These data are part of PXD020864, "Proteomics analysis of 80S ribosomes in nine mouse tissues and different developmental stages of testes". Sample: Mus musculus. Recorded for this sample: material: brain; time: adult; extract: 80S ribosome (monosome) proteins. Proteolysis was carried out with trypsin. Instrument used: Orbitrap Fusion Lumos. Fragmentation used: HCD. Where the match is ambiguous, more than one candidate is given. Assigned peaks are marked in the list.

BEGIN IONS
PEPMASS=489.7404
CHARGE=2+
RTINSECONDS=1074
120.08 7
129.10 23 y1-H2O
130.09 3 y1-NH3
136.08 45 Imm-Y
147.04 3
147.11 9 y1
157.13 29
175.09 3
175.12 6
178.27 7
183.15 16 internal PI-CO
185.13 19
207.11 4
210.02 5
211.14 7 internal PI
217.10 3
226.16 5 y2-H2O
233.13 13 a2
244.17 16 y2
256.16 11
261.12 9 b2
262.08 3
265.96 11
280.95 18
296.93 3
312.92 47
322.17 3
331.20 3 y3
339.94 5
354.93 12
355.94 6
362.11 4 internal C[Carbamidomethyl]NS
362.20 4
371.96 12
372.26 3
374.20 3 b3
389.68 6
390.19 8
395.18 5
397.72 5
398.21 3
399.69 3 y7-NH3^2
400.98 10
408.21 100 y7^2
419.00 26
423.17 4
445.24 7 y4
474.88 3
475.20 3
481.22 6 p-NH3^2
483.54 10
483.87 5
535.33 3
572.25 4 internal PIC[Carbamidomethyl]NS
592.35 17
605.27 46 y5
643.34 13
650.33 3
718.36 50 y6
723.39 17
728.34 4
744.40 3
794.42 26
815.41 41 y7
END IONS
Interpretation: YPIC[Carbamidomethyl]NSPK
Reliability: 0.99
Matched intensity: 51%
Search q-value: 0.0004
Taxon: Mus musculus
Residues whose order the peaks leave open: none
Probable second peptide in the scan: ALAMGYKPK, 2+, precursor 489.77. Ions: b2 185.13, b3 256.16, y5 592.35, y6 723.39, y7 794.42